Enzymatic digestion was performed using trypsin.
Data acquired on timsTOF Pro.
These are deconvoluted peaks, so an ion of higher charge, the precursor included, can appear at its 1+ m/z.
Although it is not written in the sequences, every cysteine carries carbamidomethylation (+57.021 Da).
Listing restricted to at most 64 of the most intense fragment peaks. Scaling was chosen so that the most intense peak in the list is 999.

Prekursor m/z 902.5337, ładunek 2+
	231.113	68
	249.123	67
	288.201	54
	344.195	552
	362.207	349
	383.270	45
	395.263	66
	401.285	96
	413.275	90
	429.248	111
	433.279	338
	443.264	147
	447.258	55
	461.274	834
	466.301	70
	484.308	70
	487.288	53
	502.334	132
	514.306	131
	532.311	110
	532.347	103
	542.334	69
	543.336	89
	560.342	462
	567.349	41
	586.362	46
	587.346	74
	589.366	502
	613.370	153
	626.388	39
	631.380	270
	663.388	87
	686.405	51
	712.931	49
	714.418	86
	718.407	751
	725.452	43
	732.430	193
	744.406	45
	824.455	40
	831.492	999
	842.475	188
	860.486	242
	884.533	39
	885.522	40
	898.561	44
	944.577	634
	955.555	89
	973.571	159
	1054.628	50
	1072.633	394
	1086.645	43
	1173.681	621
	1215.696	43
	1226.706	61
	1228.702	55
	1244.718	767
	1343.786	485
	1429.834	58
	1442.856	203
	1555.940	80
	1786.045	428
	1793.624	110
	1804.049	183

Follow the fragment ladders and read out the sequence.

Taking the precursor at m/z 902.5337 with its charge of 2+, we get a neutral mass of 1803.053 Da.

y series read C-terminus first; origin at water plus a proton (19.018):
y2 288.201: +269.183 = perhaps L/I + R (order unknown)
y3 401.285: +113.084 = L/I
y4 502.334: +101.049 = T
y5 589.366: +87.032 = S
y6 718.407: +129.041 = E
y7 831.492: +113.085 = L/I
y8 944.577: +113.085 = L/I
y9 1072.633: +128.056 = Q
y10 1173.681: +101.048 = T
y11 1244.718: +71.037 = A
y12 1343.786: +99.068 = V
y13 1442.856: +99.070 = V
y14 1555.940: +113.084 = L/I
The whole peptide (MH+) lies 248.12 above the last y ion, matching perhaps F + T (order unknown)

b ions read from the N-terminal end; the starting point is a proton (1.007):
b2 249.123: +248.116 = perhaps F + T (order unknown)
b3 362.207: +113.084 = L/I
b4 461.274: +99.067 = V
b5 560.342: +99.068 = V
b6 631.380: +71.038 = A
b7 732.430: +101.050 = T
b8 860.486: +128.056 = Q
b9 973.571: +113.085 = L/I
b10 1086.645: +113.074 = L/I
b11 1215.696: +129.051 = E

What the steps support is {248.116}LVVATQLLESTL{269.183}; they leave the rest open. Each L may be isoleucine.

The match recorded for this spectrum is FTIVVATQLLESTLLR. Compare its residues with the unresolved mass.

FT weighs 248.116, for the gap of 248.116.
LR weighs 269.185, for the gap of 269.183.
The peptide's calculated mass is 1803.051 Da.

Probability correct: 0.99
Fragment annotation: 288.20 -> y2, 401.29 -> y3, 502.33 -> y4, 589.37 -> y5, 718.41 -> y6, 831.49 -> y7, 944.58 -> y8, 1072.63 -> y9, 1173.68 -> y10, 587.35 -> y10²⁺, 1244.72 -> y11, 1343.79 -> y12, 1442.86 -> y13, 1555.94 -> y14, 249.12 -> b2, 362.21 -> b3, 461.27 -> b4, 560.34 -> b5, 631.38 -> b6, 732.43 -> b7, 860.49 -> b8, 973.57 -> b9, 1086.65 -> b10, 1215.70 -> b11, 1054.63 -> y9-H2O, 1226.71 -> y11-H2O, 663.39 -> y12-H2O²⁺, 712.93 -> y13-H2O²⁺, 231.11 -> b2-H2O, 344.20 -> b3-H2O, 443.26 -> b4-H2O, 542.33 -> b5-H2O, 613.37 -> b6-H2O, 714.42 -> b7-H2O, 842.48 -> b8-H2O, 955.56 -> b9-H2O, 433.28 -> a4, 532.35 -> a5, 1804.05 -> precursor, 413.28 -> internal-TIVV